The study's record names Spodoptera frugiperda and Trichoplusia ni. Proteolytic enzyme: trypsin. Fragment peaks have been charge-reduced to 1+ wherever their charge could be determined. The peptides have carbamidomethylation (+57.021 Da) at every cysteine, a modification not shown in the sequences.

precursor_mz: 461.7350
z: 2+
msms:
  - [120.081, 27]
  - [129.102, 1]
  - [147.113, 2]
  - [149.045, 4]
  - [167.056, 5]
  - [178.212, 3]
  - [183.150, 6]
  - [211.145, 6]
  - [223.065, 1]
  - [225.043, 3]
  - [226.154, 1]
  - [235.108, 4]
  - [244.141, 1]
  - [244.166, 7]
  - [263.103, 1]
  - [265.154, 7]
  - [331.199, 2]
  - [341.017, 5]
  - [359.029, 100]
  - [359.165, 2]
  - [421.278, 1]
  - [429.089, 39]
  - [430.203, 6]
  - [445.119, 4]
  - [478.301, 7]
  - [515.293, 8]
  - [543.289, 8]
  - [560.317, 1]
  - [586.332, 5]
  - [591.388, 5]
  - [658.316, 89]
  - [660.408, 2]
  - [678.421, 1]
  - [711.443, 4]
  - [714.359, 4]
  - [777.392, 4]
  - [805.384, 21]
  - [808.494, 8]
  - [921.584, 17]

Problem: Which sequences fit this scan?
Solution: SRDALDFV
ID confidence: very strong, 99%

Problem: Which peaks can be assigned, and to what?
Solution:
- 120.081: imm(F)
- 244.141: b2
- 265.154: y2
- 359.165: b3
- 430.203: b4
- 515.293: a5
- 543.289: b5
- 658.316: b6
- 777.392: a7
- 805.384: b7

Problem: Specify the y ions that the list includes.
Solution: y2.

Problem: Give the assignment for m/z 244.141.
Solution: At m/z 244.141: b2, corresponding to the first 2 residues (SR), charge 1+.

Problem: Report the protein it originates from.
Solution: Calcium-transporting ATPase (LOC113497891, A0A7E5VYW5, Trichoplusia ni), residues 954 to 961.

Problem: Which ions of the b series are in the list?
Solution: b2, b3, b4, b5, b6 and b7.